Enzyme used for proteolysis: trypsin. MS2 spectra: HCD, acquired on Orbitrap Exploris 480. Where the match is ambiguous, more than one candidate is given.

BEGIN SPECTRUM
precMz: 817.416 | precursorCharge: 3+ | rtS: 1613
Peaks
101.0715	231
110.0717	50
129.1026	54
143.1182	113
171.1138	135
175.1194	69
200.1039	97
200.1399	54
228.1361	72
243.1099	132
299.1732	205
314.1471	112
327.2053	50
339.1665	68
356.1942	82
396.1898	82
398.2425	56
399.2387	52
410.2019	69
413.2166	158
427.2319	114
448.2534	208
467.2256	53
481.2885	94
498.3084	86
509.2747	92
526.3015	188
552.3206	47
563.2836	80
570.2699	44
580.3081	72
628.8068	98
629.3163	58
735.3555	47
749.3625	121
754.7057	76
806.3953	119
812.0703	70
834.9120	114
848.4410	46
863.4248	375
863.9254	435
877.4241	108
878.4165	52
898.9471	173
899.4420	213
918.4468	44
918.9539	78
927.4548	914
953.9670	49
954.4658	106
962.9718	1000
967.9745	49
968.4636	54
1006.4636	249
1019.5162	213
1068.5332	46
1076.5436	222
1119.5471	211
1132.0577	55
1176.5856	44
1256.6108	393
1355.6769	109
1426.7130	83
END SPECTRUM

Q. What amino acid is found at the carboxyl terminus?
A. Arginine, i.e. R.

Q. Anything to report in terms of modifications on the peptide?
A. Negative.

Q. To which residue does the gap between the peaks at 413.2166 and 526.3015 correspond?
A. The distance between the peaks is 113.0849, which fits the residue mass of leucine or isoleucine (L/I), 113.0841.

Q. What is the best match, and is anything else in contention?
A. {"VAQNLAGAGGGQAVHLEQWDTATR": "very strong"}

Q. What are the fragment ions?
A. y19++ (962.9718), y18++ (927.4548), y16++ iso1 (863.9254), y10 (1256.6108), y16++ (863.4248), y8 (1006.4636), Imm-Q (101.0715), y21++ (1076.5436), y17++ iso1 (899.4420), y20++ (1019.5162), y9 (1119.5471), y4 (448.2534), b3 (299.1732), b5 (526.3015), y17++ (898.9471), b4 (413.2166), b2 (171.1138), internal QN (243.1099), y6 (749.3625), y14++ (806.3953), internal AQNL (427.2319), y15++ (834.9120), a2 (143.1182), internal AQN (314.1471), y11 (1355.6769), y7 (877.4241), y19-NH3++ (954.4658), y10++ (628.8068), internal AQ (200.1039), b5-NH3 (509.2747), a5 (498.3084), y12 (1426.7130), b4-NH3 (396.1898), internal QNL (356.1942), y5 (563.2836), y18-H2O++ iso1 (918.9539), internal NL (228.1361), b6-NH3 (580.3081), y1 (175.1194), y22-NH3++ (1132.0577), internal NL-CO (200.1399), Imm-H (110.0717), y19-H2O++ (953.9670), y18-H2O++ (918.4468)

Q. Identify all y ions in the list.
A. y1, y4, y5, y6, y7, y8, y9, y10, y11, y12, y14, y15, y16, y17, y18, y19, y20 and y21.